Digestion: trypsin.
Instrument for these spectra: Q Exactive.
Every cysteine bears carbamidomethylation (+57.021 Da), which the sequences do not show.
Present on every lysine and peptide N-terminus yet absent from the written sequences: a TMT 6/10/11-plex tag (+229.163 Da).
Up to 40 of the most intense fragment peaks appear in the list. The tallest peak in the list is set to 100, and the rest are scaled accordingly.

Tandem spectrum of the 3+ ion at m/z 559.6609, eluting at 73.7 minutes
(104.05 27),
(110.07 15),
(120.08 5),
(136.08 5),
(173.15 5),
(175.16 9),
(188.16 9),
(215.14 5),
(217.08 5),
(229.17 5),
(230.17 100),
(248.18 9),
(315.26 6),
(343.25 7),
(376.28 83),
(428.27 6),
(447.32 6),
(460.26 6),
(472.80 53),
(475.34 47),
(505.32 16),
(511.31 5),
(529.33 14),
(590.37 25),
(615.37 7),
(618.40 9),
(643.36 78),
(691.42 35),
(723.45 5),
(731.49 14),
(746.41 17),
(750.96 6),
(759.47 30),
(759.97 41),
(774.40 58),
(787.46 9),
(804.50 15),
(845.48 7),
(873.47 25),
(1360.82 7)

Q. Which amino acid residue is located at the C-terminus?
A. Lysine (K)

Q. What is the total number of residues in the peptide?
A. It has 11 residues.

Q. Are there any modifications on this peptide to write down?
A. No modification to report.

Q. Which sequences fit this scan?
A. PTTNMVITDVK (almost certain)

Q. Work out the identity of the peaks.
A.
Imm-M	104.05
int IT	215.14
int TD	217.08
cleaved tag	230.17
y1	376.28
b2	428.27
y2	475.34
b3-H2O	511.31
y3	590.37
a4	615.37
b4	643.36
y4	691.42
a5	746.41
b5	774.40
y5	804.50
a6	845.48
b6	873.47